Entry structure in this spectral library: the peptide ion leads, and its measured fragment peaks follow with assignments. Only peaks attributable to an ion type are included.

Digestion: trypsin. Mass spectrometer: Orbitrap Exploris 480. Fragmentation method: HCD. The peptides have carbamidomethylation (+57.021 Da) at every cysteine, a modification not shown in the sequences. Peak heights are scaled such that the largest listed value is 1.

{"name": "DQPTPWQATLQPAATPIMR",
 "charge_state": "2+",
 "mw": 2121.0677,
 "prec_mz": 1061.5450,
 "m_z": [856.470,1680.898,244.092,984.528,1269.697,1198.660,516.295,939.998,840.948,412.197,1097.613,1397.758,199.107,617.343,442.193,284.139,483.235,171.113,610.297,697.366,931.493,175.118,1266.609,256.143,681.336,688.381,853.379,227.066,924.419,930.993,584.281,1583.834,832.445,341.145,1120.546,1878.990,1138.557,424.183,1249.594,759.419,482.239,725.325,831.947,1380.729,1248.604,306.160,499.265],
 "intensity": [1.00,0.41,0.37,0.36,0.32,0.28,0.24,0.20,0.20,0.18,0.18,0.17,0.15,0.14,0.11,0.10,0.08,0.07,0.06,0.06,0.06,0.06,0.06,0.05,0.05,0.05,0.05,0.05,0.05,0.05,0.05,0.05,0.04,0.04,0.04,0.04,0.04,0.04,0.03,0.03,0.03,0.03,0.03,0.03,0.03,0.03,0.03],
 "ann": ["y8","y15","b2","y9","y12","y11","y4","y17++","y15++","int PWQ","y10","y13","int PT","y5","b4","int PW","int PWQA","int PT-CO","int PTPWQ","int PWQATL","y17-NH3++","y1","b11","int PW-CO","int PTPWQA","y6","b7","b2-NH3","b8","y17-H2O++","int PWQAT","y14","y15-H2O++ 13C","b3","b10-H2O","y17","b10","b4-H2O","b11-NH3","y7","int PTPW","b6","y15-H2O++","y13-NH3","b11-H2O","y2","y4-NH3"]}
Est. probability: 99%

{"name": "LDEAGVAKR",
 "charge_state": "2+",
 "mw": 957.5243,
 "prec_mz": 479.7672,
 "m_z": [530.339,730.419,229.117,601.377,845.447,201.123,374.248,175.118,358.157,356.708,423.226,365.712,102.055,470.759,245.076,473.317,316.114,712.413,301.192,303.212,429.199,201.086],
 "intensity": [1.00,0.97,0.96,0.89,0.85,0.50,0.37,0.35,0.33,0.26,0.24,0.23,0.21,0.18,0.17,0.12,0.11,0.10,0.09,0.08,0.07,0.07],
 "ann": ["y5","y7","b2","y6","y8","a2","y3","y1","b3","y7-H2O++","y8++","y7++","imm E","parent-H2O++","int DE","y4","int DEA","y7-H2O","y6++","y2","b4","int EA"]}
Est. probability: 99%